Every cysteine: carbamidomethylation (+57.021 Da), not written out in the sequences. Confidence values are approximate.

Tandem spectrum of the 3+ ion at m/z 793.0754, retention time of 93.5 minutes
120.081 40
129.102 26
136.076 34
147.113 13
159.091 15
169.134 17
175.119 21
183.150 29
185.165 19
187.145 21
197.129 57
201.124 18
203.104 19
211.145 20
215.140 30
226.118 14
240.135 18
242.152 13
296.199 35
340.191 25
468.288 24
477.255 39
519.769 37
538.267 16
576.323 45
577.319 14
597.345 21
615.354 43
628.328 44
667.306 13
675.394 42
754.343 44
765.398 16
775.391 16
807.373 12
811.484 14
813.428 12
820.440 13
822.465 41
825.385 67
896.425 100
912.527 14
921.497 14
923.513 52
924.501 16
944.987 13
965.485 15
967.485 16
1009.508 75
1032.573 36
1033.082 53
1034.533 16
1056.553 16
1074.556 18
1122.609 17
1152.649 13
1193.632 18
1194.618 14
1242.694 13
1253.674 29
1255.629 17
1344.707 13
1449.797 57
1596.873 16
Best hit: LVSAQQGEATAQAIIAASEFSER (confidence 90%)
Monoisotopic mass: 2376.1921 Da
Matched intensity: 29%
Protein: ubiquitinyl hydrolase 1 (TGME49_213870, S8GRR9)
Location: 616-638
Precursor neutral mass: 2376.204 Da
Stretches of unproven order: L1-E8, A9-A11, F20-E22
Assigned peaks: Imm-F = 120.081 | y1+ = 175.119 | a2+ = 185.165 | y4+ = 538.267 | y5+ = 667.306 | y6+ = 754.343 | y7-H2O+ = 807.373 | b8+ = 813.428 | y7+ = 825.385 | y8+ = 896.425 | b10-H2O+ = 967.485 | y9+ = 1009.508 | b11+ = 1056.553 | y10+ = 1122.609 | y11+ = 1193.632 | b13+ = 1255.629
Probable second peptide in the scan: LTVPIEKFPVTTQTFVVGCIK (3+), giving b2+ = 215.140 | y4+ = 477.255 | y5+ = 576.323 | y6+ = 675.394 | y7+ = 822.465 | y8+ = 923.513 | y11+ = 1253.674 | y13+ = 1449.797 | y14+ = 1596.873

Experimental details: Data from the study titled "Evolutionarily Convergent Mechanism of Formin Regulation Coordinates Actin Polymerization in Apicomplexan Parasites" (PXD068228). Sample species: Toxoplasma gondii ME49. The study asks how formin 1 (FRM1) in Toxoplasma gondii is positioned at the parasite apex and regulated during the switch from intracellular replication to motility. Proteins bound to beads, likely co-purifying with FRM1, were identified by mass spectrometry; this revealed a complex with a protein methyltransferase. The enzyme used for digestion was trypsin. Instrument | Orbitrap Eclipse.